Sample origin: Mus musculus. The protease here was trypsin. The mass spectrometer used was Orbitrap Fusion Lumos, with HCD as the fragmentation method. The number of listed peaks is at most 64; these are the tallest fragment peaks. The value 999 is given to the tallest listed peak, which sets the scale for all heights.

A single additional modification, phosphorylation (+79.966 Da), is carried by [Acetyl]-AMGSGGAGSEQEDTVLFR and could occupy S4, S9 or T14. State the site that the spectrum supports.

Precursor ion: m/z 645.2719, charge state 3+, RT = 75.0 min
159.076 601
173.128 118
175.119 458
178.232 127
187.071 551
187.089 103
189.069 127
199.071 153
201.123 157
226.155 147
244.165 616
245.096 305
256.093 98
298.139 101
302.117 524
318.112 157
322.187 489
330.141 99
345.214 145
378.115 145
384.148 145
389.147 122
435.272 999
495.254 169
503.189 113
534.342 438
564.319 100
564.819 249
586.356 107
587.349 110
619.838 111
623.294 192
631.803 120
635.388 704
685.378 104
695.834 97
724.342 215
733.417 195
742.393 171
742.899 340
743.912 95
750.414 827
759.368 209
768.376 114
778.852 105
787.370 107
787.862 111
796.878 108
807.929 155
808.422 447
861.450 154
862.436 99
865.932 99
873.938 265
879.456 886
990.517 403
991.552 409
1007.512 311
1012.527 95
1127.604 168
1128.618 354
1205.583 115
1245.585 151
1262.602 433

The site of modification is S9; the peptide is [Acetyl]-AMGSGGAGS[Phospho]EQEDTVLFR. Compatible with b(4) at 389.147 and b(6) at 503.189: S9. Not compatible: S4. Checked against y(5) at 635.388, y(6) at 750.414 and y(7) at 879.456: S9 fits, no fit for T14.

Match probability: 99%
Explained peaks:
y(3)	435.272
y(7)	879.456
y(6)	750.414
y(5)	635.388
b(3)	302.117
y(2)	322.187
y(1)	175.119
y(4)	534.342
y(11)-H3PO4	1262.602
y(8)	1007.512
b(2)	245.096
y(14)-H3PO4++	724.342
y(8)-H2O++	495.254
TV internal	201.123
y(7)-H2O	861.450
MG internal	189.069
b(4)	389.147
y(11)-H3PO4++	631.803
TV-CO internal	173.128
y(10)-H3PO4	1205.583
b(6)	503.189
y(7)-NH3	862.436
y(13)-H3PO4++	695.834